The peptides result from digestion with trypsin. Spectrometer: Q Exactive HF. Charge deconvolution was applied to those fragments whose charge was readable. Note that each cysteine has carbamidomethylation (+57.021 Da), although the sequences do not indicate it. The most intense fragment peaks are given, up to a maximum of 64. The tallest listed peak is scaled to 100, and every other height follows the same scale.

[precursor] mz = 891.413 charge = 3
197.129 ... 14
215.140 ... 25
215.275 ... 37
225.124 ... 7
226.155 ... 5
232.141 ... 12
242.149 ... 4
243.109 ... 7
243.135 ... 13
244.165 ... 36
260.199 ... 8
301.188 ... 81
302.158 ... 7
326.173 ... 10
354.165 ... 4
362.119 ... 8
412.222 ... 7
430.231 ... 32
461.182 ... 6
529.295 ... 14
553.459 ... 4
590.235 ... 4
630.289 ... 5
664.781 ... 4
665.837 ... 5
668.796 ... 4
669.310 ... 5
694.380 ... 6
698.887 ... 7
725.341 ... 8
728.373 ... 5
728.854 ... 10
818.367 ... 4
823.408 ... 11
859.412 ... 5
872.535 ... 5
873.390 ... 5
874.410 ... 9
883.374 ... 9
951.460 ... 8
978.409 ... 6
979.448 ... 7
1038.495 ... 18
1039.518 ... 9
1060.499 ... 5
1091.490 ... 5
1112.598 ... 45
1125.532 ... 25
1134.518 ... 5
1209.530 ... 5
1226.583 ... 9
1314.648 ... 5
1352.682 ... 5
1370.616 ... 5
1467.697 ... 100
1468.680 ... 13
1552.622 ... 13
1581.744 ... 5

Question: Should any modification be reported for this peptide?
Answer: No reportable modification.

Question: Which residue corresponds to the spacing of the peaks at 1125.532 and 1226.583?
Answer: Observed 101.051, residue mass 101.048, matched to threonine (T).

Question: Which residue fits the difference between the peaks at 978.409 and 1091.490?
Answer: The step is 113.081; leucine or isoleucine (L/I) has residue mass 113.084 and matches it.

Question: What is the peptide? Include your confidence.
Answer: EIESYNNQLNPGSTSSQEEYAAIK (prob. 99%)

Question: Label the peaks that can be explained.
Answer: a2 = 215.14 | b2-H2O = 225.12 | b2 = 243.14 | y2 = 260.20 | b3-H2O = 354.17 | y6 = 694.38 | y14-H2O 2+ = 725.34 | y7 = 823.41 | y8 = 951.46 | b8 = 978.41 | y9 = 1038.50 | b9 = 1091.49 | y10 = 1125.53 | y11-NH3 = 1209.53 | y11 = 1226.58 | y13 = 1370.62 | y14 = 1467.70 | y15 = 1581.74

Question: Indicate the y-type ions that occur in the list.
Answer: y2, y6, y7, y8, y9, y10, y11, y13, y14 and y15.

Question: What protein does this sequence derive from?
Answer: Envoplakin a (evpla, F1Q4X8), residues 172 to 195.

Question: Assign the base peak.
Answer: What appears at m/z 1467.697 is y14, namely the last 14 residues (PGSTSSQEEYAAIK), charge 1+.

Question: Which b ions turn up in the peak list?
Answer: b2, b8 and b9.